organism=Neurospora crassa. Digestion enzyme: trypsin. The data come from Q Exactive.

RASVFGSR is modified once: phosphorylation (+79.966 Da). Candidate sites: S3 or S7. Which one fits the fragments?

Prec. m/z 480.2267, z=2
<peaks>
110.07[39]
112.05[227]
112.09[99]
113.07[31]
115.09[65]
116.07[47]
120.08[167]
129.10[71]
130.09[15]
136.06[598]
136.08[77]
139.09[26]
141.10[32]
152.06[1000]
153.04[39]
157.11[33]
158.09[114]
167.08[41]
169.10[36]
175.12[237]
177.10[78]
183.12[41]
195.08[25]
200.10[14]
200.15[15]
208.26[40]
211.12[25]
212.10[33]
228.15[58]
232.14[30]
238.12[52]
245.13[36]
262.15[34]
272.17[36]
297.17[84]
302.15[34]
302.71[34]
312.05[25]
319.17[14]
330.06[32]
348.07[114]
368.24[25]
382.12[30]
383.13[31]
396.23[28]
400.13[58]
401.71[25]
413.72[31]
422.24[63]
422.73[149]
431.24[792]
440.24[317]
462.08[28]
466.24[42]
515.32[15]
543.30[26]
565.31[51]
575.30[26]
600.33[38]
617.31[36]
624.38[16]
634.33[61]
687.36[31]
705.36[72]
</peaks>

A fit to y2 at 262.15, y4 at 466.24 and y5 at 565.31 is obtained with S3 and not with S7. RAS(+79.97)VFGSR, with S3 as the site.

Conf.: 0.99
Fragment matches:
112.09	Imm-R-17
120.08	Imm-F
157.11	y1-18
158.09	y1-17
175.12	y1
200.15	a2
211.12	b2-17
228.15	b2
245.13	y2-17
262.15	y2
297.17	b3-98
302.15	y3-17
319.17	y3
396.23	b4-98
431.24	parent-98^2+
466.24	y4
543.30	b5-98
565.31	y5
600.33	b6-98
634.33	y6-98
687.36	b7-98
705.36	y7-98